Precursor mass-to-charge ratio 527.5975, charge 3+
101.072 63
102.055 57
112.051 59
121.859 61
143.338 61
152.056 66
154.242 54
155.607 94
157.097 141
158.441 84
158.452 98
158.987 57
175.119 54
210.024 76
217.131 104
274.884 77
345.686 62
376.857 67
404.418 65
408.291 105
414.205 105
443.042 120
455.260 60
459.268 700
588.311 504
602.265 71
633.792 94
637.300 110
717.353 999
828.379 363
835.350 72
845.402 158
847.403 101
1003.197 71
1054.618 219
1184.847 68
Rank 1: QNHLGSVQEEGNLR
Estimated confidence: fairly high, 90%
PTMs: none
Calculated monoisotopic mass: 1579.7703 Da
Cleavages seen: 6 of 13
Protein: (4S)-4-hydroxy-5-phosphonooxypentane-2,3-dione isomerase (lsrG, P64462)
Location: 24-37
Observed mass: 1579.771 Da
Order not fixed by the main ion series: Q1-S6, G11-L13
Marked peaks: a1 at 101.072, E immonium at 102.055, y1 at 175.119, y7-H2O++ at 414.205, y4 at 459.268, y5 at 588.311, b6 at 637.300, y6 at 717.353, y7-NH3 at 828.379, y7 at 845.402, b8-NH3 at 847.403

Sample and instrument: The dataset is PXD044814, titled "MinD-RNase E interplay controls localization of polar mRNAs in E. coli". The specimen is from Escherichia coli. Minicells purified and lysed; anti-GFP pull-down of MS2-GFP-bound mRNA-protein complexes; on-bead trypsin digestion, C18 stage tips; nano-UPLC (Easy-nLC1000) 240-min gradient on Q Exactive Plus, HCD; MaxQuant/Perseus analysis. Recorded for this sample: strain: chi1488 (minicell-producing); material: minicells (cell poles); extract: anti-GFP pull-down of MS2-GFP-bound RNA, on-bead tryptic digest. Protease for the digest: trypsin. Measured on Q Exactive Plus. The software merged each recognised isotope cluster into one peak at charge 1.